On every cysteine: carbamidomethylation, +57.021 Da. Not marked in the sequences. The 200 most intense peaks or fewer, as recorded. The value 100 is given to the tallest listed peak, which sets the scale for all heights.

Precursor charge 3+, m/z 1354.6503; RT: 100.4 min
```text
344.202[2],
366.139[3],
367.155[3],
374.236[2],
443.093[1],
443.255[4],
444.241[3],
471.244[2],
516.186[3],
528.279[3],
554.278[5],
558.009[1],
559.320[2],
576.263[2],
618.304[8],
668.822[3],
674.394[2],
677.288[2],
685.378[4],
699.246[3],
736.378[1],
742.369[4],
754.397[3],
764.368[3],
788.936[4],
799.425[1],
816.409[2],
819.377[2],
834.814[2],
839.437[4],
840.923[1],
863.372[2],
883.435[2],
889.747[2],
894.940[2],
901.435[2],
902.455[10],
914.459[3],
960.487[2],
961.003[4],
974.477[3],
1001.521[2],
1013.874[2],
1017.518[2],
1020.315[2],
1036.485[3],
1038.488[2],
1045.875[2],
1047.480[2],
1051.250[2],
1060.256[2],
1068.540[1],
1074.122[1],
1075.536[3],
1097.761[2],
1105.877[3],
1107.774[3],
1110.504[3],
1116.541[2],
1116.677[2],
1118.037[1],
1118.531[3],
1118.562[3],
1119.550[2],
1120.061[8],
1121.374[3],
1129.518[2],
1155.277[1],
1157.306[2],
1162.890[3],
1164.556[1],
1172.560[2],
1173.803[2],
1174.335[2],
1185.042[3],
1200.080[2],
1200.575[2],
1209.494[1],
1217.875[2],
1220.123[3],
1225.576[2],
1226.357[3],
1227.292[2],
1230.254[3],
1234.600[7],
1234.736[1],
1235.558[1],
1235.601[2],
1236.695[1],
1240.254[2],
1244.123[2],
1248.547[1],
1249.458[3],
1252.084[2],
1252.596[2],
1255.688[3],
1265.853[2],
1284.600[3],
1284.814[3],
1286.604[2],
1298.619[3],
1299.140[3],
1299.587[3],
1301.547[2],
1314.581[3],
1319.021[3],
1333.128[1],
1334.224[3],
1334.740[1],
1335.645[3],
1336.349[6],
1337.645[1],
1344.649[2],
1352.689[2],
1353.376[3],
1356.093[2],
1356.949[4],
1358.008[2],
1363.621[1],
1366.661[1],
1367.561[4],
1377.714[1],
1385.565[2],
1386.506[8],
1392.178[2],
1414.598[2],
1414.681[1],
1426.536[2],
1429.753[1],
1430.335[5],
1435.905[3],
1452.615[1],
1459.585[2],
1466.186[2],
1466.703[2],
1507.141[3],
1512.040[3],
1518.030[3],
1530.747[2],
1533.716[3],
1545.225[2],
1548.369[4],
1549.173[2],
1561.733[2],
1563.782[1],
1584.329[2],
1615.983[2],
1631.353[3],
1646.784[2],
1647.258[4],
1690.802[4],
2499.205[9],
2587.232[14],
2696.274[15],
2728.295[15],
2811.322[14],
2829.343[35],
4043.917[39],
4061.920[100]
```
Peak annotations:
  374.236 y3+ +LNK
  559.320 y5+ +GQ
  816.409 y8+ +DAA
  974.477 y10+ +AS
  1335.645 y13+ +TPY
  839.437 y16++ +TQL
  1118.037 y21++
  2499.205 y23+ +TY
  1414.681 y26++ +ELS
  1530.747 y28++ +MT
  1235.601 y34+++
  685.378 b6+
  901.435 b8+ +SE
  1234.600 b11+ +TMT
  1363.621 b12+ +E
  1119.550 y11-H2O+
  894.940 y17-NH3++
  1284.600 y24-H2O++
  554.278 b5-H2O+
  754.397 b7-H2O+
  883.435 b8-H2O+
  1646.784 b15-H2O+
  2811.322 b25-NH3+
  4061.920 precursor+
  1118.531 y21++ 13C
Best match: ELDTLISETMTELSTYSDNLQTQLTPYASDAAGQLNK, 0.60
Neutral mass: 4060.929 Da

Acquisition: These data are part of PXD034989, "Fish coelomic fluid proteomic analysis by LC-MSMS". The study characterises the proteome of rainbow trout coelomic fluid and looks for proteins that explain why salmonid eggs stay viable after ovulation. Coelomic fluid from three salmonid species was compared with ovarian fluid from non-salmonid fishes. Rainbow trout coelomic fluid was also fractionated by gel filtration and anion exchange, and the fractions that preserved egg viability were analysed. Protease for the digest: trypsin. Acquisition was done on timsTOF Pro.